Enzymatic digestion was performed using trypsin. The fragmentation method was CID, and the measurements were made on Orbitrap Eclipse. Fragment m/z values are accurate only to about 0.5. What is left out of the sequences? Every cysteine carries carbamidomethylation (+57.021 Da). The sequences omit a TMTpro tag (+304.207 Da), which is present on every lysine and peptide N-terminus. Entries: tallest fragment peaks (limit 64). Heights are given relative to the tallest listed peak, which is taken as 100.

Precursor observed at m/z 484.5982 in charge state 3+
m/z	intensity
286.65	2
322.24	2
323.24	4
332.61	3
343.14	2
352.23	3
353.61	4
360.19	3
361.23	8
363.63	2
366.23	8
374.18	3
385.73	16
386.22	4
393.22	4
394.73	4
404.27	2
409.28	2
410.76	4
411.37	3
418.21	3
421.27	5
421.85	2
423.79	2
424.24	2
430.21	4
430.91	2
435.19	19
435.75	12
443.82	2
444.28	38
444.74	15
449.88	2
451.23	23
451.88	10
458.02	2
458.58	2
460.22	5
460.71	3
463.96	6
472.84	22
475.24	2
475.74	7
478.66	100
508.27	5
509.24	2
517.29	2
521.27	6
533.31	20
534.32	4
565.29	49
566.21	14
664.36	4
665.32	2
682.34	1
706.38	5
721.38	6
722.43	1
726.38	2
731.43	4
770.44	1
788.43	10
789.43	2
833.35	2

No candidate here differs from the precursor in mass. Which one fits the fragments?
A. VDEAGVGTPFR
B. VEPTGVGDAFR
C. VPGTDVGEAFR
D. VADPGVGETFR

Answer: B
Matched b and y ions per candidate: 2 for A, 14 for B, 4 for C and 3 for D.

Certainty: 0.99
Assigned peaks: 322.24 -> y_2+, 361.23 -> y_7++, 385.73 -> b_5-H2O++, 393.22 -> y_3+, 394.73 -> b_5++, 404.27 -> b_1+, 435.19 -> b_6-H2O++, 444.28 -> b_6++, 451.23 -> y_9-H2O++, 460.22 -> y_9++, 472.84 -> b_7++, 478.66 -> p-H2O+++, 508.27 -> y_4+, 509.24 -> y_4+ 13C, 533.31 -> b_2+, 534.32 -> b_2+ 13C, 565.29 -> y_5+, 566.21 -> y_5+ 13C, 664.36 -> y_6+, 665.32 -> y_6+ 13C, 721.38 -> y_7+, 722.43 -> y_7+ 13C, 731.43 -> b_4+, 788.43 -> b_5+, 789.43 -> b_5+ 13C